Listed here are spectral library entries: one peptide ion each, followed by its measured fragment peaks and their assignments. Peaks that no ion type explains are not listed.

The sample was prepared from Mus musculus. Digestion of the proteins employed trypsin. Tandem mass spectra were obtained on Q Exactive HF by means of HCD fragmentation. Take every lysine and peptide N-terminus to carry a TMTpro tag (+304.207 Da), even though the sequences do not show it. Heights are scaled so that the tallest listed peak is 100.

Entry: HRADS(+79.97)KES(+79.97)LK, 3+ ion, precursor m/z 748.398
305.2148	38	cleaved tag
392.7233	21	b4(2+)
414.2789	8	a1
442.2739	14	b1
451.3205	34	y1
564.4050	17	y2
598.3744	13	b2
633.4266	18	y3-H3PO4
669.4119	10	b3
707.9071	10	b7-H3PO4(2+)
715.7383	6	parent-H3PO4(3+)
762.4684	8	y4-H3PO4
767.4127	11	b4-NH3
784.4398	100	b4
853.4615	13	b5-H3PO4
Confidence: 99%